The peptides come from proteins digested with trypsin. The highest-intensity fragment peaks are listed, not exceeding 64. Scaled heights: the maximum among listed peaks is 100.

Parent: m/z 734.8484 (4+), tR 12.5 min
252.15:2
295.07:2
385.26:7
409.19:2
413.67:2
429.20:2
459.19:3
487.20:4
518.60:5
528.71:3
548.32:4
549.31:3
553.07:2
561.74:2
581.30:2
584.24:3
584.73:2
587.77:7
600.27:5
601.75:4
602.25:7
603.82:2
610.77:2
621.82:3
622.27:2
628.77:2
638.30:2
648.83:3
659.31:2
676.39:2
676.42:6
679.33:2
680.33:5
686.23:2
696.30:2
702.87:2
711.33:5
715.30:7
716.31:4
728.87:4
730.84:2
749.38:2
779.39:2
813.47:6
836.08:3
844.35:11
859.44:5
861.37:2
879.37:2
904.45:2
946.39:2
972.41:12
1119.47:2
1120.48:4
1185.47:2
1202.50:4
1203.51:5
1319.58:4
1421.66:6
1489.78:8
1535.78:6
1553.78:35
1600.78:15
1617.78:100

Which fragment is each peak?
385.26 y3 +PLR
548.32 y4 +Y
676.42 y5 +K
813.47 y6 +H
1421.66 y11
711.33 y11++
1617.78 y13 +PV
487.20 b4
600.27 b5 +L
715.30 b6 +D
844.35 b7 +E
972.41 b8 +Q
1119.47 b9 +F
610.77 b10++ +T
1319.58 b11 +V
679.33 y11-CH4SO++
1553.78 y13-CH4SO
1600.78 y13-NH3
413.67 b7-H2O++
1202.50 b10-H2O
1203.51 b10-NH3
601.75 b10-H2O++
602.25 b10-NH3++
459.19 a4

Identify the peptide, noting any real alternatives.
#1 DSFHLDEQFTVPVDM[+15.9949]M[+15.9949]QAHKYPLR 0.99

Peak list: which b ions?
b4, b5, b6, b7, b8, b9, b10 and b11.

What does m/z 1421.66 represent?
At m/z 1421.66: y11, corresponding to the last 11 residues (DMMQAHKYPLR), charge 1+.

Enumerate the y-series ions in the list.
y3, y4, y5, y6, y11 and y13.

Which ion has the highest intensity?
The peak at m/z 1617.78 is the ion y13, which here means the last 13 residues (PVDMMQAHKYPLR), charge 1+.